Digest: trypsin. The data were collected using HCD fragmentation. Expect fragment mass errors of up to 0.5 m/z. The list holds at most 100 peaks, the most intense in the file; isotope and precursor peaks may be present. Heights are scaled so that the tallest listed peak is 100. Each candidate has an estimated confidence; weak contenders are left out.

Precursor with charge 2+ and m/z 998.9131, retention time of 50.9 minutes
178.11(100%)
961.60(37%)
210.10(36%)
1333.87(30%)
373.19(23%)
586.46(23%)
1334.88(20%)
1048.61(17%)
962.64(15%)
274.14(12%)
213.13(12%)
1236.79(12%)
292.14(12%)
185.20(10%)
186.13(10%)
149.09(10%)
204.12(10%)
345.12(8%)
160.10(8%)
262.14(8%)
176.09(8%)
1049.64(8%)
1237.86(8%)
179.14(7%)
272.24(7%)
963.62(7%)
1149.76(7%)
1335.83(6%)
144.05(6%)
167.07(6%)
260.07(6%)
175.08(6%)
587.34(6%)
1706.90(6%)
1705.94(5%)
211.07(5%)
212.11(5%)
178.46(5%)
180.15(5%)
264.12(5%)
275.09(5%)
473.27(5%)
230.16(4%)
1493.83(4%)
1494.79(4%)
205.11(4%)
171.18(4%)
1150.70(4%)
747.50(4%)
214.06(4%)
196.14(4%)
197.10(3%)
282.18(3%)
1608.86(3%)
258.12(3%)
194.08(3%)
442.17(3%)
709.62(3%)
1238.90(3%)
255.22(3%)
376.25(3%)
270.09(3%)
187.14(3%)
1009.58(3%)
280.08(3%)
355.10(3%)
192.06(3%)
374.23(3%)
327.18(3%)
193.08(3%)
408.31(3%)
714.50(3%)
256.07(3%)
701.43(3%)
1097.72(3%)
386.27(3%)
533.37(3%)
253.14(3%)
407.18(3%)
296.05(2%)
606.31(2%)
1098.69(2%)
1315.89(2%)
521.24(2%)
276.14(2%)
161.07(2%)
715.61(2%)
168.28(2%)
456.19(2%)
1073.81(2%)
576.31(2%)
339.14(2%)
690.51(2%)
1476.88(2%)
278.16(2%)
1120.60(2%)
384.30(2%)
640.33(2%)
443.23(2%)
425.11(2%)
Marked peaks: y(1) (175.08) | y(2) (272.24) | y(3) (386.27) | y(4) (473.27) | y(5) (586.46) | y(6) (701.43) | y(8) (961.60) | y(9) (1048.61) | y(10) (1149.76) | y(11) (1236.79) | y(12) (1333.87) | y(13) (1493.83) | y(13)++ (747.50) | y(14) (1608.86) | y(15) (1705.94) | b(2) (292.14) | y(2)-NH3 (255.22) | b(2)-H2O (274.14) | a(2) (264.12) | y(5) M+1 (587.34) | y(8) M+1 (962.64) | y(9) M+1 (1049.64) | y(10) M+1 (1150.70) | y(11) M+1 (1237.86) | y(12) M+1 (1334.88) | y(13) M+1 (1494.79) | y(15) M+1 (1706.90)
Candidate: MC(+57.02)PDC(+57.02)PSTSPYDLSNPR (99%)
PTMs: carbamidomethylation on C2 and carbamidomethylation on C5 | Error: -0.4 ppm | Bonds covered: 14 of 16 | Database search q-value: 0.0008 | Observed mass: 1995.812 Da | Termini: one end was not made by the enzyme | Order not fixed by the main ion series: M1-C2, P10-Y11